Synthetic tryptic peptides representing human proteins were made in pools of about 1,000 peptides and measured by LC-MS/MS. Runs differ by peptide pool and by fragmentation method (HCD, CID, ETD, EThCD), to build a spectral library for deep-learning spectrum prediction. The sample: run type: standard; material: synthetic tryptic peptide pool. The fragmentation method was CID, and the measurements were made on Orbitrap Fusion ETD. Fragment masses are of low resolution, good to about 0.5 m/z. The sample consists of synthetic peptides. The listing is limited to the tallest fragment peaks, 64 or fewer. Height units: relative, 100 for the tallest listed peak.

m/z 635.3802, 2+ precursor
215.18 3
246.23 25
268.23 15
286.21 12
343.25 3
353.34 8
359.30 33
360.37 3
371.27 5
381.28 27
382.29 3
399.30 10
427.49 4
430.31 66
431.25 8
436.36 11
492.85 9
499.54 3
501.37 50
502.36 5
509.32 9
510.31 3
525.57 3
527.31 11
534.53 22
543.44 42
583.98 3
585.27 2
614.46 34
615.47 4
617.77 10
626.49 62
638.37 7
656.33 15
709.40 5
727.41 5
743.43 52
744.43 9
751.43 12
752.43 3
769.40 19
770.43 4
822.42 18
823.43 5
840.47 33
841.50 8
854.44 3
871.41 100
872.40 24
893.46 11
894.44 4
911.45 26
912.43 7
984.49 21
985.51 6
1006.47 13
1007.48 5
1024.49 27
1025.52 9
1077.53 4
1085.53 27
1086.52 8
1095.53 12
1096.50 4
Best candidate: ALTIQEIAALAR (confidence 0.99)
Modified residues: none | Elemental formula: C56H100N16O17 | Calculated monoisotopic mass: 1268.7452 Da | Precursor mass error: +0.5 ppm | Bond coverage: 10 of 11 | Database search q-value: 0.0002 | Neutral mass: 1268.746 Da
Fragment assignments: y2 (246.23); b3-H2O (268.23); b3 (286.21); y3 (359.30); y3 M+1 (360.37); a4 (371.27); b4-H2O (381.28); b4-H2O M+1 (382.29); b4 (399.30); y4 (430.31); y4 M+1 (431.25); y8(2+) (436.36); y9(2+) (492.85); y5 (501.37); y5 M+1 (502.36); b5-H2O (509.32); b5 (527.31); y10-H2O(2+) (534.53); y10(2+) (543.44); y6 (614.46); y6 M+1 (615.47); p-H2O(2+) (626.49); b6-H2O (638.37); b6 (656.33); y7 (743.43); y7 M+1 (744.43); b7-H2O (751.43); b7 (769.40); b7 M+1 (770.43); b8-H2O (822.42); b8 (840.47); b8 M+1 (841.50); y8-NH3 (854.44); y8 (871.41); y8 M+1 (872.40); b9-H2O (893.46); b9 (911.45); b9 M+1 (912.43); y9 (984.49); y9 M+1 (985.51); b10-H2O (1006.47); b10 (1024.49); b10 M+1 (1025.52); b11-H2O (1077.53); y10 (1085.53); y10 M+1 (1086.52); b11 (1095.53); b11 M+1 (1096.50)